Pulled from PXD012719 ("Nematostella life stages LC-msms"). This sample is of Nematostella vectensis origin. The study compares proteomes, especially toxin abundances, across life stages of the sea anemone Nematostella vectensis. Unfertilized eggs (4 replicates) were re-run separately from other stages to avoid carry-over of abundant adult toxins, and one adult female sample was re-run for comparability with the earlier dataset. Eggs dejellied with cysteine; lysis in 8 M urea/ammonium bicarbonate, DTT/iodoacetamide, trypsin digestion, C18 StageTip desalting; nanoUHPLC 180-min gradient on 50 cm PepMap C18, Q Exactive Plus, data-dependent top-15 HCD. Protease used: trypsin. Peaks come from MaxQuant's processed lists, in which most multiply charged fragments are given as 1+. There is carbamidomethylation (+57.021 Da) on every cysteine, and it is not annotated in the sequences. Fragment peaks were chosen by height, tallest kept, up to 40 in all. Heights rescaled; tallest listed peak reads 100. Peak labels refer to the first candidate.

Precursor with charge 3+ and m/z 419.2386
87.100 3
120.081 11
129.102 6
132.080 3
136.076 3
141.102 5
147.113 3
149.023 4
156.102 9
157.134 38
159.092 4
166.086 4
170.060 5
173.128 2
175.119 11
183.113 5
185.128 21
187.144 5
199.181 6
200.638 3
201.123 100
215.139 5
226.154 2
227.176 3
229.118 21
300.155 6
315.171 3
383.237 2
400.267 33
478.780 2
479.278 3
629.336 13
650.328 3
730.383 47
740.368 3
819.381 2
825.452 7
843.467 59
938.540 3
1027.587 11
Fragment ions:
- int(IA-CO), 157.134
- y1, 175.119
- int(IA), 185.128
- int(LT-CO), 187.144
- int(IL-CO), 199.181
- y3++, 200.638
- a2, 201.123
- int(LT), 215.139
- int(PK), 226.154
- int(IL), 227.176
- b2, 229.118
- b3, 300.155
- y5++, 315.171
- y3-NH3, 383.237
- y3, 400.267
- y8++, 478.780
- y5, 629.336
- y6, 730.383
- y7-H2O, 825.452
- y7, 843.467
- y8-H2O, 938.540
- y9, 1027.587
Putative peptide: DIAILTNDPKR (confidence 0.99)
Formula: C54H94N16O18 | Intensity explained: 84% | Bonds covered: 7 of 10 | Protein: Protein DD3-3 (NEMVEDRAFT_v1g239646, A7RNS1) | Residues: 190-200 | Species: Nematostella vectensis | Observed mass: 1254.694 Da